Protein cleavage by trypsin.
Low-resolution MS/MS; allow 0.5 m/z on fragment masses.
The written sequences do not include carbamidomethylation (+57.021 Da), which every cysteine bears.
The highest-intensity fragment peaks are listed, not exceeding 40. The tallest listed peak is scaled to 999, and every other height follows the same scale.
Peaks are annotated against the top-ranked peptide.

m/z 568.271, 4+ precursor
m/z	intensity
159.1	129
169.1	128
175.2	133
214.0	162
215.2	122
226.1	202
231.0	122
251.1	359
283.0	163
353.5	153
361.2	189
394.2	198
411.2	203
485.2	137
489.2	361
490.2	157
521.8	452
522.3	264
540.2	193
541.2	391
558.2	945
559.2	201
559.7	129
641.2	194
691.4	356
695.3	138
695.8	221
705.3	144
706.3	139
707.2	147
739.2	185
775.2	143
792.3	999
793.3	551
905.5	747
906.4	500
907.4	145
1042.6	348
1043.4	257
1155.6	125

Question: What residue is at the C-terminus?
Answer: That is arginine (R).

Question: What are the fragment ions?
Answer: 792.3 [y6]; 558.2 [b10^2]; 905.5 [y7]; 793.3 [y6 iso1]; 906.4 [y7 iso1]; 521.8 [y8^2]; 489.2 [y3]; 691.4 [y5]; 1042.6 [y8]; 1043.4 [y8 iso1]; 695.8 [y11^2]; 411.2 [b4-H2O]; 361.2 [y2]; 739.2 [y12^2]; 283.0 [b3-H2O]; 490.2 [y3 iso1]; 705.3 [b6-H2O]; 175.2 [y1]; 169.1 [b2-H2O]; 1155.6 [y9]

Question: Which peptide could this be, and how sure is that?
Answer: EGNKFM(+15.99)ASSFLHLTSDQWR
ID confidence: 0.99
Alternative assignments: -